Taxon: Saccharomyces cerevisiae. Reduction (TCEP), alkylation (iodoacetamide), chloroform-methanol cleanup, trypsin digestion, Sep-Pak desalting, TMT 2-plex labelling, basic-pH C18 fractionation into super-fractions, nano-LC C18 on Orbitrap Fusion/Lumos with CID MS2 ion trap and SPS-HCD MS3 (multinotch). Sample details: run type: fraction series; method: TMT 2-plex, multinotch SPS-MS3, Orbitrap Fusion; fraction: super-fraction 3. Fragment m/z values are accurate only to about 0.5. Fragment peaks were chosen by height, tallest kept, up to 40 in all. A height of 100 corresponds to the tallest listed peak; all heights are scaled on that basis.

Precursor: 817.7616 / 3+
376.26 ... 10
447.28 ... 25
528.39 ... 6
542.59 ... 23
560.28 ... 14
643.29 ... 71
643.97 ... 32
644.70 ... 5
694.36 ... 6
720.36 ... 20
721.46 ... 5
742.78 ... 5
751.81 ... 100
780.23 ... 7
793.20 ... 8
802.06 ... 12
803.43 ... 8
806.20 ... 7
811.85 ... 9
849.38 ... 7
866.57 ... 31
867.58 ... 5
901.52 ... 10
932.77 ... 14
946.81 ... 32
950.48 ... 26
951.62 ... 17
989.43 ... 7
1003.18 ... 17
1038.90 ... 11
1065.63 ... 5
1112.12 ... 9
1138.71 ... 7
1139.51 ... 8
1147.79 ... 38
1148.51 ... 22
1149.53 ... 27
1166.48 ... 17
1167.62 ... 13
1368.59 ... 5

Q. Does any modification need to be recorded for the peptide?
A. The answer is yes: a TMT 6/10/11-plex tag on the N-terminus, a TMT 6/10/11-plex tag on K3, carbamidomethylation on C12 and a TMT 6/10/11-plex tag on K15.

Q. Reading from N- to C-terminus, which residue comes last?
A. Lysine, written K.

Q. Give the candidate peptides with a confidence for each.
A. [TMT6plex]-GYK[TMT6plex]FESDTDTEC[Carbamidomethyl]IAK[TMT6plex]
Confidence: 0.99

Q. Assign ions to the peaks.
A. 376.26 y1 | 447.28 y2 | 542.59 b5 2+ | 560.28 y3 | 643.29 b7 2+ | 694.36 b8 2+ | 720.36 y4 | 721.46 y4 13C | 751.81 b9 2+ | 802.06 b10 2+ | 811.85 parent-H2O 3+ | 849.38 y5 | 866.57 b11 2+ | 946.81 b12 2+ | 950.48 y6 | 951.62 y6 13C | 1003.18 b13 2+ | 1038.90 b14 2+ | 1148.51 y8-H2O | 1149.53 y8-NH3 | 1166.48 y8 | 1167.62 y8 13C | 1368.59 y10